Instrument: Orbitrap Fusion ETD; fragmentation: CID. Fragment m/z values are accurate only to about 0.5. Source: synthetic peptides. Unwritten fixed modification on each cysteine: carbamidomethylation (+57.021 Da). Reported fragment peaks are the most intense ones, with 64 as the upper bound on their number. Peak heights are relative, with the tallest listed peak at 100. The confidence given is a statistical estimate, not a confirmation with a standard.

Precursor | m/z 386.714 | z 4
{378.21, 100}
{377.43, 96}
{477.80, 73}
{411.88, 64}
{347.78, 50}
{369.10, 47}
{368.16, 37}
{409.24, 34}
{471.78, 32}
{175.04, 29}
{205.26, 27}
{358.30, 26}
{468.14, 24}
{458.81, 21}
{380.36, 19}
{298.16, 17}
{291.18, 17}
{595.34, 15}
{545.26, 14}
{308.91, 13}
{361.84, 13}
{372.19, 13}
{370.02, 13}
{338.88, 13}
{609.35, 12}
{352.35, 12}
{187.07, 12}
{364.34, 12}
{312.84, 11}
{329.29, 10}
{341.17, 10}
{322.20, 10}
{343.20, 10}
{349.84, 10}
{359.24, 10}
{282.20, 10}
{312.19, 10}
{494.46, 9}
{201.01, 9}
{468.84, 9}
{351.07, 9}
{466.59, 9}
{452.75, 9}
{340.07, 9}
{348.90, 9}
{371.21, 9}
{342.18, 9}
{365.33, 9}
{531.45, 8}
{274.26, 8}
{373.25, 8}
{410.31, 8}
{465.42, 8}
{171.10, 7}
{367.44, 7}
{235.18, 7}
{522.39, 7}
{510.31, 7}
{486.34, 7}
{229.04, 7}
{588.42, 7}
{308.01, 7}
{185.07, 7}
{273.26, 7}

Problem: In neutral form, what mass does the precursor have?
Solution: Taking the proton mass 1.00728 off the m/z and then multiplying by 4 gives 1542.827 Da.

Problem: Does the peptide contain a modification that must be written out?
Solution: No, none to report.

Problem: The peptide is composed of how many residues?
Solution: It contains 15 residues.

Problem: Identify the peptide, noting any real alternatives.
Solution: LGSHTLLGAVGEPHR - 99%

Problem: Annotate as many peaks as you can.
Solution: [(175.04, "y1"), (312.19, "y2"), (409.24, "y3"), (595.34, "y5"), (347.78, "y6(2+)"), (411.88, "y8(2+)"), (477.80, "y14(3+)"), (171.10, "b2"), (609.35, "b6"), (361.84, "b7(2+)"), (410.31, "y3 iso1")]

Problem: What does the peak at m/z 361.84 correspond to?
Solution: m/z 361.84 is labelled b7(2+), which refers to the first 7 residues (LGSHTLL), charge 2+.

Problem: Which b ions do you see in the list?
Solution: b2, b6 and b7.